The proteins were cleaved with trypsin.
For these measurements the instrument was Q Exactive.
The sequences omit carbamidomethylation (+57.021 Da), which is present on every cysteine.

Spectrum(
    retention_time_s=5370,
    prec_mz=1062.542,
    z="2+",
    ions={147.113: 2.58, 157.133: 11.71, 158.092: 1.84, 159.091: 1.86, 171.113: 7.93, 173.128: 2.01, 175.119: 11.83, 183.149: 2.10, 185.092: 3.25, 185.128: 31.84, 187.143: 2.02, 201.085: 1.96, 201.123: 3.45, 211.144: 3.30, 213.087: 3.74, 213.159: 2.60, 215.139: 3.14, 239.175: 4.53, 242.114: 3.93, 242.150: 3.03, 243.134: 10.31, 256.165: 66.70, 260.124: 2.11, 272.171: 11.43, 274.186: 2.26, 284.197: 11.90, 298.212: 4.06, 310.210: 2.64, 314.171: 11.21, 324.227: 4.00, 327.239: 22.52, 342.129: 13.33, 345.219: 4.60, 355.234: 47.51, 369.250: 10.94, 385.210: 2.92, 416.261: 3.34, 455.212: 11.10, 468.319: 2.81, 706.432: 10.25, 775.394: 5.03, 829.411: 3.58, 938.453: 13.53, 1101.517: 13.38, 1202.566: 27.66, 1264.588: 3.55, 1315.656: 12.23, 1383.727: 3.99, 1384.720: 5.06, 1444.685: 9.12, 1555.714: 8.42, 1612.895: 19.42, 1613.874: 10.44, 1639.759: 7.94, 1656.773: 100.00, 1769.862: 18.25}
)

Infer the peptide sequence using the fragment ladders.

Given a precursor m/z of 1062.542 and a charge of 2+, the neutral mass equals 2123.069 Da.

The y-ion series, read from the C-terminus, with a start of 19.018 (water plus a proton):
y1 175.119: +156.101 = R
y2 274.186: +99.067 = V
y3 345.219: +71.033 = A
y4 416.261: +71.042 = A
y? 775.394: +359.133 = a gap that this step does not resolve
y? 938.453: +163.059 = Y
y? 1101.517: +163.064 = Y
y? 1202.566: +101.049 = T
y? 1315.656: +113.090 = L/I
y? 1444.685: +129.029 = E
y? 1656.773: +212.088 = a gap that could be D + P
y? 1769.862: +113.089 = L/I
Gap from the last y ion to MH+: 354.21 = a gap that this step does not resolve

Start at 1.007 (a proton) and follow the b series from the N-terminus:
b2 185.128: +184.121 = a gap that could be A + L/I
b3 256.165: +71.037 = A
b4 355.234: +99.069 = V
b5 468.319: +113.085 = L/I

Partial sequence: [184.121 Da]AVL[212.088 Da]ELTYY[359.133 Da]AAVR. Leu and Ile weigh the same, so both are written L.

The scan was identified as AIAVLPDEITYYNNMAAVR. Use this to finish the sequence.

Gap 184.121 -> AI (184.121)
Gap 212.088 -> PD (212.080)
Gap 359.133 -> NNM (359.126)
The peptide's calculated mass is 2123.072 Da.

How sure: high, 99%
Labelled peaks: y1 = 175.12 | y2 = 274.19 | y3 = 345.22 | y4 = 416.26 | y7 = 775.39 | y8 = 938.45 | y9 = 1101.52 | y10 = 1202.57 | y11 = 1315.66 | y12 = 1444.69 | y14 = 1656.77 | y15 = 1769.86 | b2 = 185.13 | b3 = 256.17 | b4 = 355.23 | b5 = 468.32 | y1-NH3 = 158.09 | y14-NH3 = 1639.76 | a2 = 157.13 | a4 = 327.24 | internal-AV = 171.11 | internal-LP-CO = 183.15 | internal-PD-CO = 185.09 | internal-IT-CO = 187.14 | internal-LP = 211.14 | internal-PD = 213.09 | internal-VL = 213.16 | internal-IT = 215.14 | internal-AAV = 242.15 | internal-EI = 243.13 | internal-IAV = 284.20 | internal-VLP = 310.21 | internal-PDE = 342.13 | internal-LPDE = 455.21